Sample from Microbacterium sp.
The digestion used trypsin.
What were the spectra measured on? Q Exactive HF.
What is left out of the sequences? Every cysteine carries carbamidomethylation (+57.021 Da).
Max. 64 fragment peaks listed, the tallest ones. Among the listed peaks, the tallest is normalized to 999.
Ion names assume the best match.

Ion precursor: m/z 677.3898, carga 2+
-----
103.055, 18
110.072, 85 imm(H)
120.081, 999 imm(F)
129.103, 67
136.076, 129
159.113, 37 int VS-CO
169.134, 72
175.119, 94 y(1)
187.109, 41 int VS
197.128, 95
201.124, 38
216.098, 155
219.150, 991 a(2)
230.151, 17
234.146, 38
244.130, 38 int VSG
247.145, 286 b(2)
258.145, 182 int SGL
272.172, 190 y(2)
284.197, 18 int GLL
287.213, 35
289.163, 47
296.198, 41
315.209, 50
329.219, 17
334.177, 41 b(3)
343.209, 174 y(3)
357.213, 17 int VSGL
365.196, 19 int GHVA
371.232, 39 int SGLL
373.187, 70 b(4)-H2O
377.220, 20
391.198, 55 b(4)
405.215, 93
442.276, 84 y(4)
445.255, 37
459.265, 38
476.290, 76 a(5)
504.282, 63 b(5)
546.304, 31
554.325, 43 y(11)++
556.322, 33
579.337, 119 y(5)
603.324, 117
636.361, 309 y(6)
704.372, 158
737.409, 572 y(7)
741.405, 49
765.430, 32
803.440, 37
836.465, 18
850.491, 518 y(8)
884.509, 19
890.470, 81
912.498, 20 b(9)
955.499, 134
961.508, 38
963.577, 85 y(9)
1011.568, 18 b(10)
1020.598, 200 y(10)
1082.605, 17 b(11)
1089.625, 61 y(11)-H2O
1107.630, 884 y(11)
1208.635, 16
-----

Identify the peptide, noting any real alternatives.
FVSGLLTGHVAPR - 90%
Probably mixed in: RLASQQGVDLASVTGTGVGGR (3+, m/z 677.03): y(3) 289.163, y(5) 445.255, y(6) 546.304, b(5) 556.322, y(7) 603.324, y(8) 704.372, b(7) 741.405, y(9) 803.440, y(10) 890.470, b(9) 955.499, y(11) 961.508